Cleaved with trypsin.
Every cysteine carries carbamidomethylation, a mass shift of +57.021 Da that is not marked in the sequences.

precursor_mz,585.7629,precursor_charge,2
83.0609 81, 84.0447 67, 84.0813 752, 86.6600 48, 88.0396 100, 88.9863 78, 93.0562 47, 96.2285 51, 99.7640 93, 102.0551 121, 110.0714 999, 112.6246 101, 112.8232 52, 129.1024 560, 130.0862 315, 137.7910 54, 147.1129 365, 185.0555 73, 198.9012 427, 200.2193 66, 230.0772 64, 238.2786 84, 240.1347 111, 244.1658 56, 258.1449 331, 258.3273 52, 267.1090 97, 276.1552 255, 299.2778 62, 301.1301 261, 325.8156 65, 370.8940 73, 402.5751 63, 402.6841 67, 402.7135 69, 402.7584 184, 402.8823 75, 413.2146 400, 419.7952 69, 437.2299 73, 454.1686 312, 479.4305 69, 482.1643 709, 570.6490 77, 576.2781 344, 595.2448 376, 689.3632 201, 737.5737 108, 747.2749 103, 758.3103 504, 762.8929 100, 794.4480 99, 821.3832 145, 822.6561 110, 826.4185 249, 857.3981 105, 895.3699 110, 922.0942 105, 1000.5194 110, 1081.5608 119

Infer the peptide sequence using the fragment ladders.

Taking the precursor at m/z 585.7629 with its charge of 2+, we get a neutral mass of 1169.511 Da.

y ladder (C-terminus first), start = water + proton (19.018):
y1 147.1129: +128.0951 = K
y2 276.1552: +129.0423 = E
y3 413.2146: +137.0594 = H
y4 576.2781: +163.0635 = Y
y5 689.3632: +113.0851 = L/I
y6 826.4185: +137.0553 = H
Delta (MH+ - last y): 344.10 = residues not identified by this step

The b ladder begins at 1.007 (a proton) and is read from the N-terminus:
b2 230.0772: +229.0699 = a gap that may be D + N (this step gives no order)
b4 482.1643: +252.0871 = a gap that may be D + H (this step gives no order)
b5 595.2448: +113.0805 = L/I
b6 758.3103: +163.0655 = Y
b7 895.3699: +137.0596 = H
Taking water and the last b ion from MH+ leaves 257.14 = a gap that may be E + K, or R + T (this step gives no order)

b 230.0772 plus y 826.4185 differs from the neutral mass plus two protons by 115.03 = D

These steps get as far as [229.0699]DHLYHEK, leaving the gaps open. I and L are not distinguished.

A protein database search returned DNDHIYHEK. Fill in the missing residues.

- DN: calculated 229.070, observed 229.0699
The peptide's calculated mass is 1169.510 Da.

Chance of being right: 0.99
Assignments: 110.0714 is immonium H; 84.0813 is immonium K-NH3; 482.1643 is b4; 129.1024 is y1-H2O; 758.3103 is b6; 413.2146 is y3; 595.2448 is b5; 147.1129 is y1; 576.2781 is y4; 258.1449 is y2-H2O; 130.0862 is y1-NH3; 454.1686 is a4; 301.1301 is internal YH; 276.1552 is y2; 826.4185 is y6; 689.3632 is y5; 102.0551 is immonium E; 895.3699 is b7; 88.0396 is a1; 267.1090 is internal HE; 84.0447 is immonium E-H2O; 230.0772 is b2